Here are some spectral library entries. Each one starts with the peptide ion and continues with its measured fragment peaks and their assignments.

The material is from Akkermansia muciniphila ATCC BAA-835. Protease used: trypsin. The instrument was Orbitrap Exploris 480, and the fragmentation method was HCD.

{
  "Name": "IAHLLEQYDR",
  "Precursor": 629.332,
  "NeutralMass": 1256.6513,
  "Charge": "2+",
  "peakList": {"110.071": [0.873, "immonium H"], "129.102": 0.219, "138.067": 0.088, "173.128": 0.106, "175.119": [0.555, "y1"], "187.144": 0.181, "200.140": 0.070, "201.123": 0.081, "209.103": 0.120, "215.139": 0.321, "223.156": 0.108, "229.117": 0.100, "243.133": 0.273, "251.151": 0.159, "257.136": 0.083, "271.176": 0.172, "285.134": 0.130, "288.203": 0.063, "312.156": 0.077, "322.187": [0.464, "b3"], "330.165": 0.105, "334.189": 0.077, "342.204": 0.163, "352.198": 0.383, "375.236": 0.152, "384.260": 0.116, "416.261": 0.151, "435.273": [0.104, "b4"], "493.291": 0.061, "514.258": 0.079, "514.369": 0.571, "522.764": 1.000, "531.290": 0.085, "537.273": [0.435, "y8 2+"], "548.975": 0.063, "572.790": [0.104, "y9 2+"], "579.307": 0.060, "581.272": [0.073, "y4"], "600.859": 0.148, "612.382": 0.153, "620.828": 0.064, "644.376": 0.103, "646.350": 0.179, "658.367": 0.122, "710.311": [0.241, "y5"], "713.888": 0.255, "722.400": 0.225, "760.394": 0.507, "772.469": 0.076, "778.940": 0.088, "822.458": 0.403, "822.961": 0.482, "823.395": [0.612, "y6"], "829.938": 0.097, "873.440": 0.066, "878.461": 0.084, "878.975": 0.080, "886.990": 0.164, "887.482": 0.215, "907.463": 0.803, "936.479": [0.455, "y7"], "985.578": 0.206, "1044.524": 0.211, "1073.549": 0.066}
}
Confidence: near certain, 99%

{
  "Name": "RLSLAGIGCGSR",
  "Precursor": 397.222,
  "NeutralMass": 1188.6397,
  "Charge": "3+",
  "peakList": {"110.071": 0.183, "120.081": 0.374, "129.102": 0.171, "133.043": [0.033, "int. GC-CO"], "143.118": 0.097, "158.092": [0.027, "y1-NH3"], "161.038": [0.033, "int. GC"], "167.093": 0.033, "175.119": [0.134, "y1"], "183.149": 0.127, "211.144": 0.088, "215.139": 0.038, "217.133": 0.026, "219.149": 0.298, "231.099": [0.027, "y5-H2O 2+"], "245.127": [0.026, "y2-NH3"], "247.144": 0.071, "264.669": 0.038, "271.175": [0.026, "b5 2+"], "302.146": [0.027, "y3-NH3"], "303.214": 0.041, "312.194": 0.032, "319.173": [0.121, "y3"], "323.209": 0.093, "357.222": [0.041, "b3"], "388.247": 0.032, "390.894": 0.027, "391.220": [0.044, "parent-H2O 3+"], "391.550": 0.025, "403.753": 0.050, "416.297": 0.063, "417.300": 0.079, "422.181": [0.131, "y4"], "433.903": 0.067, "442.316": [0.064, "a4"], "461.194": [0.035, "y5-H2O"], "462.177": [0.048, "y5-NH3"], "470.308": [0.214, "b4"], "477.601": 0.049, "479.203": [1.000, "y5"], "482.309": 0.188, "513.350": [0.063, "a5"], "525.813": 0.050, "526.315": 0.174, "528.332": 0.032, "539.330": 0.032, "541.344": [0.101, "b5"], "545.340": 0.284, "546.343": 0.541, "570.372": [0.120, "a6"], "574.333": 0.025, "583.356": 0.202, "585.830": 0.025, "586.328": 0.029, "592.291": [0.037, "y6"], "594.835": 0.036, "598.367": [0.967, "b6"], "644.408": 0.043, "645.411": 0.173, "649.307": [0.112, "y7"], "659.358": 0.028, "683.456": [0.073, "a7"], "696.441": 0.090, "711.457": [0.031, "b7"]}
}
Confidence: near certain, 99%

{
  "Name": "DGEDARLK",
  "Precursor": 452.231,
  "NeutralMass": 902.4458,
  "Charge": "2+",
  "peakList": {"102.055": [0.201, "immonium E"], "110.071": 0.134, "112.087": [0.043, "immonium R-NH3"], "115.087": 0.050, "116.071": 0.042, "127.050": 0.049, "129.102": [0.199, "y1-H2O"], "130.087": [0.076, "y1-NH3"], "136.076": 0.047, "141.067": 0.037, "145.060": [0.169, "a2"], "147.114": [0.093, "y1"], "158.092": 0.117, "159.077": 0.075, "173.056": [0.160, "b2"], "175.119": 1.000, "187.072": 0.055, "197.104": 0.102, "214.132": 0.040, "249.162": 0.080, "250.164": 0.153, "251.123": 0.104, "277.157": 0.036, "278.159": 0.070, "279.118": 0.050, "284.088": [0.042, "b3-H2O"], "289.133": 0.051, "302.100": [0.064, "b3"], "309.159": 0.064, "321.161": 0.067, "322.158": 0.158, "345.188": 0.083, "345.685": 0.054, "357.201": [0.114, "y6-H2O 2+"], "366.208": [0.041, "y6 2+"], "385.714": [0.040, "y7-H2O 2+"], "394.718": [0.242, "y7 2+"], "410.163": 0.040, "416.301": [0.065, "y3"], "417.233": 0.169, "418.194": 0.077, "435.245": 0.202, "436.207": 0.103, "443.229": [0.138, "parent-H2O 2+"], "443.723": [0.108, "parent-NH3 2+"], "446.600": 0.042, "474.270": 0.037, "487.335": [0.265, "y4"], "558.277": 0.038, "584.356": [0.047, "y5-H2O"], "585.334": [0.041, "y5-NH3"], "602.363": [0.433, "y5"], "630.341": 0.042, "644.273": [0.069, "b6"], "689.371": 0.081, "690.363": 0.200, "691.382": 0.041, "701.382": 0.040, "713.400": [0.043, "y6-H2O"], "729.370": 0.067, "731.405": [0.148, "y6"], "732.418": 0.047, "767.339": 0.037, "788.438": [0.056, "y7"]}
}
Confidence: near certain, 99%

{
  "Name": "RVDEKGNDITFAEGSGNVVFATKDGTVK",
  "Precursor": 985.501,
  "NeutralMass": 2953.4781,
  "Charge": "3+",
  "peakList": {"109.504": 0.213, "109.541": 0.215, "109.578": 0.148, "129.102": [0.134, "y1-H2O"], "147.113": [0.122, "y1"], "371.203": [0.301, "b3"], "404.251": [0.318, "y4"], "457.721": [0.145, "b8 2+"], "500.252": [0.268, "b4"], "508.246": 0.099, "519.279": [0.159, "y5"], "533.302": [0.123, "y10 2+"], "550.788": 0.108, "564.789": [0.124, "b10 2+"], "624.322": 0.147, "628.342": [0.132, "b5"], "629.317": [0.179, "b11-H2O 2+"], "629.810": [0.131, "b11-NH3 2+"], "638.319": [0.163, "b11 2+"], "647.375": [0.162, "y6"], "659.840": 0.139, "664.827": [0.139, "b12-H2O 2+"], "668.365": [0.102, "y13 2+"], "673.840": [0.212, "b12 2+"], "729.355": [0.118, "b13-H2O 2+"], "738.359": [0.360, "b13 2+"], "740.394": [0.203, "y15 2+"], "748.420": [0.246, "y7"], "766.867": [0.167, "b14 2+"], "810.384": [0.152, "b15 2+"], "819.458": [0.425, "y8"], "820.445": 0.188, "838.905": [0.117, "b16 2+"], "840.436": [0.100, "y17 2+"], "895.921": [0.594, "b17 2+"], "914.439": [0.385, "b8"], "931.454": 0.274, "936.456": [0.112, "b18-H2O 2+"], "936.961": [0.149, "b18-H2O 2+ isotope"], "945.454": [0.667, "b18 2+"], "964.500": [0.106, "y19 2+"], "966.526": [1.000, "y9"], "974.477": 0.107, "976.479": 0.208, "979.498": [0.334, "parent-H2O 3+"], "979.830": [0.773, "parent-NH3 3+"], "994.986": [0.366, "b19 2+"], "1027.518": [0.209, "b9"], "1065.595": [0.964, "y10"], "1068.525": [0.114, "b20 2+"], "1128.558": [0.148, "b10"], "1164.658": [0.207, "y11"], "1275.665": 0.124, "1276.115": [0.147, "b24 2+"], "1276.634": 0.263, "1278.710": [0.146, "y12"], "1293.124": 0.104, "1335.724": [0.260, "y13"], "1346.660": [0.159, "b12"], "1422.771": [0.152, "y14"], "1423.755": 0.104, "1475.699": [0.119, "b13"], "1479.784": [0.317, "y15"], "1608.821": [0.157, "y16"]}
}
Confidence: near certain, 99%

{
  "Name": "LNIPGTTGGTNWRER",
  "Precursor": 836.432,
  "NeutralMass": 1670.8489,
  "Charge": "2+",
  "peakList": {"112.088": [0.021, "immonium R-NH3"], "129.102": 0.046, "136.075": 0.048, "175.119": [0.180, "y1"], "200.139": [0.034, "a2"], "211.108": [0.043, "b2-NH3"], "228.134": [0.648, "b2"], "256.131": [0.022, "int. PGT"], "304.161": [0.032, "y2"], "341.219": [0.066, "b3"], "538.763": [0.027, "y9 2+"], "551.321": 0.042, "589.289": [0.021, "y10 2+"], "593.302": 0.062, "636.310": 0.036, "644.316": 0.031, "645.323": 0.032, "646.341": [0.021, "y4"], "648.809": 0.044, "649.301": 0.033, "657.323": [0.046, "y12-H2O 2+"], "657.812": [0.408, "y12-NH3 2+"], "666.325": [1.000, "y12 2+"], "691.369": 0.043, "714.354": [0.074, "y13-NH3 2+"], "722.868": [0.180, "y13 2+"], "750.346": 0.034, "771.378": [0.030, "y14-NH3 2+"], "772.406": 0.069, "779.886": [0.064, "y14 2+"], "785.369": 0.074, "805.404": 0.051, "805.920": 0.034, "814.417": 0.238, "818.412": 0.049, "819.401": 0.039, "827.426": [0.275, "parent-H2O 2+"], "827.921": [0.468, "parent-NH3 2+"], "829.390": 0.025, "831.878": 0.037, "832.130": 0.022, "912.427": 0.033, "912.747": 0.028, "955.452": 0.026, "958.452": [0.046, "y8-NH3"], "975.471": [0.038, "y8"], "982.563": 0.022, "998.130": 0.025, "1059.493": [0.052, "y9-NH3"], "1076.519": [0.039, "y9"], "1157.533": 0.025, "1160.537": [0.024, "y10-NH3"], "1175.532": 0.058, "1217.578": 0.047, "1218.562": 0.020, "1234.585": [0.051, "y11"], "1271.602": 0.040, "1287.609": 0.034, "1289.608": 0.036, "1314.617": [0.308, "y12-NH3"], "1331.644": [0.298, "y12"], "1469.741": [0.024, "a14"], "1497.746": [0.082, "b14"], "1515.765": 0.040}
}
Confidence: near certain, 99%